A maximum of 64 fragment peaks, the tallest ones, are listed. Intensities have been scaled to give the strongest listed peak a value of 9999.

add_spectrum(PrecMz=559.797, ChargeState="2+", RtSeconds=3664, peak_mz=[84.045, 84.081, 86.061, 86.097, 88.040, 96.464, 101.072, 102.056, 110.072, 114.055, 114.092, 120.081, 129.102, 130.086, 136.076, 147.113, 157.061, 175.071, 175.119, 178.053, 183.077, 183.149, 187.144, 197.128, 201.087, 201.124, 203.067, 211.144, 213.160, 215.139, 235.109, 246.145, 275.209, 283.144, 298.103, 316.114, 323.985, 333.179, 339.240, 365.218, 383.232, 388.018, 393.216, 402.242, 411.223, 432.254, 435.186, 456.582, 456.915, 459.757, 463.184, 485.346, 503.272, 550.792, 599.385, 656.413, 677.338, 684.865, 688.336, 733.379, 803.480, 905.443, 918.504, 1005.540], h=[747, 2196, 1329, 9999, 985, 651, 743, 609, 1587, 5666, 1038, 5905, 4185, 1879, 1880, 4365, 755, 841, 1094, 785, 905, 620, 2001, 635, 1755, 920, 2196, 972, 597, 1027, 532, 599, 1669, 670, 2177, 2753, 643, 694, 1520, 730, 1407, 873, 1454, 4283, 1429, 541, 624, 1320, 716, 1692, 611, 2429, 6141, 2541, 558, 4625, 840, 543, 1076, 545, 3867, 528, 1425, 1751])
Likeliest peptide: (ac)-ASDFGNPLKK
Est. probability: 99%
Chemical formula: C50H79N13O16; Monoisotopic mass: 1117.5768 Da; Intensity explained: 73%; Protein: Uncharacterized protein (WBGene00096479, A0A8R1YAM7); Residues: 2-11; Organism: Pristionchus pacificus; Observed mass: 1117.579 Da
Interpreted peaks: imm K-NH3 at 84.081, a1 at 86.061, imm L/I at 86.097, imm D at 88.040, b1 at 114.055, imm F at 120.081, y1-H2O at 129.102, y1-NH3 at 130.086, y1 at 147.113, int. SD-CO at 175.071, b2-H2O at 183.077, int. PL-CO at 183.149, b2 at 201.087, int. SD at 203.067, int. PL at 211.144, y2 at 275.209, b3-H2O at 298.103, b3 at 316.114, int. PLK at 339.240, y7^2 at 402.242, a4 at 435.186, y8^2 at 459.757, b4 at 463.184, y4 at 485.346, y9^2 at 503.272, precursor-H2O^2 at 550.792, y5 at 599.385, y6 at 656.413, y7 at 803.480, y8 at 918.504, y9 at 1005.540

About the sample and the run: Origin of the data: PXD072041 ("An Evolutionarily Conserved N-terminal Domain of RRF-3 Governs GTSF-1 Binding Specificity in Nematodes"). The study covers Caenorhabditis briggsae and Pristionchus pacificus. Sample conditions: material: whole animals (gravid adults); genotype: wild type; treatment: IgG control (rabbit IgG); time: adult; extract: immunoprecipitation. Protease: trypsin. Instrument used: Q Exactive Plus. Fragmentation used: HCD.